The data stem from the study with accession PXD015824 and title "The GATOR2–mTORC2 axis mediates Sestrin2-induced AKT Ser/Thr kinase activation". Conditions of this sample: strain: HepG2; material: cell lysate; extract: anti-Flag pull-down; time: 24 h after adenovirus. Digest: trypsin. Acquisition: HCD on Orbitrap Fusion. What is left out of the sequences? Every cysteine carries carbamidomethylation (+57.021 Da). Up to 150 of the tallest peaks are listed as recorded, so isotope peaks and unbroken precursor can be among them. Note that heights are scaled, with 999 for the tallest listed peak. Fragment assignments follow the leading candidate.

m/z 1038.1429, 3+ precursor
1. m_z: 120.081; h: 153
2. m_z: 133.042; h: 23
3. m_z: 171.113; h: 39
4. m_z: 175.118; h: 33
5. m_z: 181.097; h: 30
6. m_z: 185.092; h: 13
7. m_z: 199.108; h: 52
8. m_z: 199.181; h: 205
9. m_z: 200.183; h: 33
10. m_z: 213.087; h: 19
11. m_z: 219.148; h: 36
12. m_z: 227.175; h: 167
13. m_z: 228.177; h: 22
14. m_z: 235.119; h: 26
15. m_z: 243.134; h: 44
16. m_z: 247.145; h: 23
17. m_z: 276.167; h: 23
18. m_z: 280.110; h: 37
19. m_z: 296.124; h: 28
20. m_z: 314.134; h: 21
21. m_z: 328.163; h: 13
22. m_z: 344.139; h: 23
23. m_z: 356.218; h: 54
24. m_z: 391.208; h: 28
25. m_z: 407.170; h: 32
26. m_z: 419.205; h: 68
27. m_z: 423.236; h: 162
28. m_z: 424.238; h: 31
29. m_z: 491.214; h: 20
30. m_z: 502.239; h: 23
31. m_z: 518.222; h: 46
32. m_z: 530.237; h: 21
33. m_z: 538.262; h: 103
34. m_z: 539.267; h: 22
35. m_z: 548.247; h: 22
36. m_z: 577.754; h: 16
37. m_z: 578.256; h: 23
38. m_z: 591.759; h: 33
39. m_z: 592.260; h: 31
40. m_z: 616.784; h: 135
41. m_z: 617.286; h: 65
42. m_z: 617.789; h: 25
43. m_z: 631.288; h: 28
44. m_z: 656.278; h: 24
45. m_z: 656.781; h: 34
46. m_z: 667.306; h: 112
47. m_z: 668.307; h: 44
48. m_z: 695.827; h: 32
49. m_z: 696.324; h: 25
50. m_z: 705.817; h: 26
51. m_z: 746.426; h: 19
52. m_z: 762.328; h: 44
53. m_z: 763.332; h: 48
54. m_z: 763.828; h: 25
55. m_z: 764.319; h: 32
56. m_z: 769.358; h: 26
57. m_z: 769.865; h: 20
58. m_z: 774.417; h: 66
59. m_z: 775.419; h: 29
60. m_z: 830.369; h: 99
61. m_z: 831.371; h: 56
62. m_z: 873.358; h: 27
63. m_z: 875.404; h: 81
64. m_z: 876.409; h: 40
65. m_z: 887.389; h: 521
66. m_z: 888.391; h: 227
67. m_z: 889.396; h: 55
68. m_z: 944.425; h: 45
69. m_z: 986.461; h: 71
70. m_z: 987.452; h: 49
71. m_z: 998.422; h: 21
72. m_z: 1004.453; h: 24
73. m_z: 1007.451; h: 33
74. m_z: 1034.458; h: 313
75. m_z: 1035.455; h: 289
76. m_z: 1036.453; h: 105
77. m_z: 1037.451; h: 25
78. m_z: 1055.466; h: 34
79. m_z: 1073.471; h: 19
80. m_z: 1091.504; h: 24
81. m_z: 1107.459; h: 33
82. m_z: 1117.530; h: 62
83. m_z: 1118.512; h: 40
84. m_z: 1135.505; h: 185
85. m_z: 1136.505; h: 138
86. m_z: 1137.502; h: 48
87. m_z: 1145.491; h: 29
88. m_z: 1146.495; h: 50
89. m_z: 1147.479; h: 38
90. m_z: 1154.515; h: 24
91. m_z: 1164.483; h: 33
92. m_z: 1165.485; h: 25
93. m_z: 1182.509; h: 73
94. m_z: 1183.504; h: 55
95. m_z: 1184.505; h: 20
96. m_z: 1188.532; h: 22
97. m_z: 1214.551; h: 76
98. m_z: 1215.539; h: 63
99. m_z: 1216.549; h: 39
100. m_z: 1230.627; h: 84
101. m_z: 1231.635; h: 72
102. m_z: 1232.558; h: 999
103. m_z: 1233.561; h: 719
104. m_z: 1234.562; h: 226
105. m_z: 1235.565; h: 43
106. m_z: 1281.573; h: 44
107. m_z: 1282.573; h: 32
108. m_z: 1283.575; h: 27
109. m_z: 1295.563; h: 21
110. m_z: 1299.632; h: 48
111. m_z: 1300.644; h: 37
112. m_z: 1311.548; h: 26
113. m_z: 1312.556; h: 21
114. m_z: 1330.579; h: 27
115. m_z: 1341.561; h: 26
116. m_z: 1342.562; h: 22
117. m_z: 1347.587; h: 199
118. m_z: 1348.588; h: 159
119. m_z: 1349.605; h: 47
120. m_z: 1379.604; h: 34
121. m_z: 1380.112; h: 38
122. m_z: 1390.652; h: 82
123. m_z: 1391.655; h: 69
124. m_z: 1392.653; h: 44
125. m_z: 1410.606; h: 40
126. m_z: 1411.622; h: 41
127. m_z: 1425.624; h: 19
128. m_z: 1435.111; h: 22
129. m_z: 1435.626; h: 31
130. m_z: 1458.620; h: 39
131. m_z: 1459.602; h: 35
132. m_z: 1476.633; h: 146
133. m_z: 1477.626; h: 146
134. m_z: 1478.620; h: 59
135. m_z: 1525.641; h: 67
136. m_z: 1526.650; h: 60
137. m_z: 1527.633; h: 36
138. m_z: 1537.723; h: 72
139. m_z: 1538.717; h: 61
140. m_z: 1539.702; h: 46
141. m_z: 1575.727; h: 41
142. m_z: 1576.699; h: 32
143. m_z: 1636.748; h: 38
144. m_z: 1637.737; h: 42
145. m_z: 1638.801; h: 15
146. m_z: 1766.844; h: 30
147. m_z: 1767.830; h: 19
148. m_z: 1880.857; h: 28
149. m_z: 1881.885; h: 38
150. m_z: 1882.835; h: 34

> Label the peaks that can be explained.
y1 +R at 175.12 | y2 +T at 276.17 | y3 +F at 423.24 | y4 +D at 538.26 | y5 +E at 667.31 | y6 +Y at 830.37 | y7 +G at 887.39 | y8 +F at 1034.46 | y9 +T at 1135.51 | y10 +P at 1232.56 | y10(2+) at 616.78 | y11 +D at 1347.59 | y12 +E at 1476.63 | y22(2+) at 1330.58 | b2 +IL at 227.18 | b3 +E at 356.22 | b7 at 774.42 | b10 +PDM at 1117.53 | b11 +L at 1230.63 | b12 +C at 1390.65 | b12(2+) at 695.83 | b13 +F at 1537.72 | b13(2+) at 769.36 | b16 +VED at 1880.86 | y6-17(2+) at 407.17 | y10-18 at 1214.55 | y10-17 at 1215.54 | y12-18 at 1458.62 | y12-17 at 1459.60 | y24-17(2+) at 1435.11 | a2 at 199.18 | PT-28 internal at 171.11 | PT-18 internal at 181.10 | PS internal at 185.09 | PT internal at 199.11 | PD internal at 213.09 | FV-28 internal at 219.15 | PH internal at 235.12 | LE internal at 243.13 | FV internal at 247.15 | EPS-18 internal at 296.12 | EPS internal at 314.13 | PSPH internal at 419.21 | FVED internal at 491.21 | PSPHPD internal at 631.29 | immonium F at 120.08 | immonium C(cam) at 133.04 | a2 isotope at 200.18 | b2 isotope at 228.18 | y3 isotope at 424.24 | y4 isotope at 539.27 | y10(2+) isotope at 617.29 | y10(2+) 2nd isotope at 617.79 | y5 isotope at 668.31 | b12(2+) isotope at 696.32 | b13(2+) isotope at 769.87 | b7 isotope at 775.42 | y6 isotope at 831.37 | y7 isotope at 888.39 | y7 2nd isotope at 889.40 | y8 isotope at 1035.46 | y8 2nd isotope at 1036.45 | y8 3rd isotope at 1037.45 | y9 isotope at 1136.51 | y9 2nd isotope at 1137.50 | y10-17 isotope at 1216.55 | b11 isotope at 1231.64 | y10 isotope at 1233.56 | y10 2nd isotope at 1234.56 | y10 3rd isotope at 1235.57 | y11 isotope at 1348.59 | b12 isotope at 1391.66 | b12 2nd isotope at 1392.65 | y12 isotope at 1477.63 | y12 2nd isotope at 1478.62 | b13 isotope at 1538.72

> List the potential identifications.
ILEPSPHPDMLCFVEDPTFGYEDFTR
Estimated confidence: confident
Competing matches: none

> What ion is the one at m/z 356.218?
m/z 356.218, ion b3, the first 3 residues (ILE), charge 1+.